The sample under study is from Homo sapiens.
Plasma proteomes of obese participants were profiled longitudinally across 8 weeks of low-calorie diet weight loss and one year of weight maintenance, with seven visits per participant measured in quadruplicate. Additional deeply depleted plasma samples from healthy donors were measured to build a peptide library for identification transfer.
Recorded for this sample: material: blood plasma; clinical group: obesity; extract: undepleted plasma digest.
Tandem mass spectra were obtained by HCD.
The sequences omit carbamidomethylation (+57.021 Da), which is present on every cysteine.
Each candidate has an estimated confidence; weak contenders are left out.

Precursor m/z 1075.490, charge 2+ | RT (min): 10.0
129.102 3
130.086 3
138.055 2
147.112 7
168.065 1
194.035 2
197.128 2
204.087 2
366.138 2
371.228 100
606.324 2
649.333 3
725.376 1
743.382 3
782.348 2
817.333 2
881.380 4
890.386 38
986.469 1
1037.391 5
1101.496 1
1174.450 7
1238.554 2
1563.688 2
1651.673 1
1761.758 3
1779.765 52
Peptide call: (+43.01)-AQKTDTSHHDQDHPTFNK
Posterior probability: 0.90
Theoretical neutral mass: 2148.9573 Da
Matched intensity: 49%
Cleavages seen: 8 of 17
From protein: Alpha-1-antitrypsin (SERPINA1, P01009)
Position in protein: 32-49
Assigned peaks:
m/z 129.10: y1-H2O
m/z 130.09: y1-NH3
m/z 147.11: y1
m/z 606.32: y5
m/z 725.38: y6-H2O
m/z 743.38: y6
m/z 782.35: y13^2
m/z 881.38: y15-H2O^2
m/z 890.39: y15^2
m/z 986.47: y8
m/z 1101.50: y9
m/z 1238.55: y10
m/z 1563.69: y13
m/z 1761.76: y15-H2O
m/z 1779.77: y15